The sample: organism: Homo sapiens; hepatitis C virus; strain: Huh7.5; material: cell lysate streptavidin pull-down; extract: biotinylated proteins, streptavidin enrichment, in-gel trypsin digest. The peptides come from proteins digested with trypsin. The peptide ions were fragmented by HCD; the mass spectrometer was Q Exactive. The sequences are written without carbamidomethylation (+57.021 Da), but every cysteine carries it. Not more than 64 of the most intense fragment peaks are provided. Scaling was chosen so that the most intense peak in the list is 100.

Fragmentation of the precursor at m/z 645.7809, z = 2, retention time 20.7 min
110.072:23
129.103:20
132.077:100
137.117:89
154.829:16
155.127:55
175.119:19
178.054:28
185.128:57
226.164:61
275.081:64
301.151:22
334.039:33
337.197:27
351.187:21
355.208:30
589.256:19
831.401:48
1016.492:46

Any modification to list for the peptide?
Yes, the peptide has oxidation on M5 and a heavy SILAC label on K11.

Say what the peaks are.
y1-H2O+ 137.117, y1+ 155.127, y2+ 226.164, b2+ 275.081, y3-H2O+ 337.197, y3+ 355.208, y7+ 831.401

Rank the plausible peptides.
NCGQM[+15.9949]SEIEAK[+8.0142]
P(correct): 0.99

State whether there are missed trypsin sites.
Missed sites: 0.

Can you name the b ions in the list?
b2.

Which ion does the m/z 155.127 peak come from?
m/z 155.127 is labelled y1+, which refers to the last residue (K), charge 1+.

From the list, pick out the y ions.
y1, y2, y3 and y7.